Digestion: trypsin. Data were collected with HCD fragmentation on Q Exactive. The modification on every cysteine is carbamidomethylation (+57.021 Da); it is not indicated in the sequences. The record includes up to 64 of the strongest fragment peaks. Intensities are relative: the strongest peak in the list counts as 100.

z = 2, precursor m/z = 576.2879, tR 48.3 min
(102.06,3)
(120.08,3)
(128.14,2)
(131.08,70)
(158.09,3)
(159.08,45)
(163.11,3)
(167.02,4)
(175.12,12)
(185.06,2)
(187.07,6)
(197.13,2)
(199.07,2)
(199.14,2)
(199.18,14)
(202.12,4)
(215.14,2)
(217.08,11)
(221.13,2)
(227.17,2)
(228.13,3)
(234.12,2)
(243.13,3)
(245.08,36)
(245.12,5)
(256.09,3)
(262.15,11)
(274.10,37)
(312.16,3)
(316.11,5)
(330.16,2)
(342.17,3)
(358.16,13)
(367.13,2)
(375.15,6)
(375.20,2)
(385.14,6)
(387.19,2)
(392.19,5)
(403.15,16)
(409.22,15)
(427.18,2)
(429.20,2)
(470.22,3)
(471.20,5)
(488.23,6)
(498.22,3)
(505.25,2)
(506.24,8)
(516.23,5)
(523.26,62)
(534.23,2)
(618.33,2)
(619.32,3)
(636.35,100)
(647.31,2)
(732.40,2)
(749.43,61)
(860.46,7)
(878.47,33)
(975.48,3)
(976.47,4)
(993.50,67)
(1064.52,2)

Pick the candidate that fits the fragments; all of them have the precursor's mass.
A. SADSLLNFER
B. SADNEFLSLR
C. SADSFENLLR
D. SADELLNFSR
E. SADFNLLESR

Option D: SADELLNFSR. Matches (b and y ions) = 6 for A, 6 for B, 6 for C, 12 for D and 7 for E.

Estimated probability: 99%
Identified fragments: 102.06 -> imm. E, 120.08 -> imm. F, 131.08 -> a(2), 158.09 -> y(1)-17, 159.08 -> b(2), 175.12 -> y(1), 187.07 -> int. AD, 199.18 -> int. LL-28, 215.14 -> int. EL-28, 217.08 -> int. DE-28, 227.17 -> int. LL, 228.13 -> int. LN, 243.13 -> int. EL, 245.08 -> int. DE, 256.09 -> b(3)-18, 262.15 -> y(2), 274.10 -> b(3), 316.11 -> int. ADE, 358.16 -> int. DEL, 375.15 -> a(4), 375.20 -> int. LNF, 385.14 -> b(4)-18, 392.19 -> y(3)-17, 403.15 -> b(4), 409.22 -> y(3), 429.20 -> int. ADEL, 488.23 -> a(5), 498.22 -> b(5)-18, 505.25 -> y(4)-18, 506.24 -> y(4)-17, 516.23 -> b(5), 523.26 -> y(4), 618.33 -> y(5)-18, 619.32 -> y(5)-17, 636.35 -> y(5), 732.40 -> y(6)-17, 749.43 -> y(6), 860.46 -> y(7)-18, 878.47 -> y(7), 975.48 -> y(8)-18, 976.47 -> y(8)-17, 993.50 -> y(8)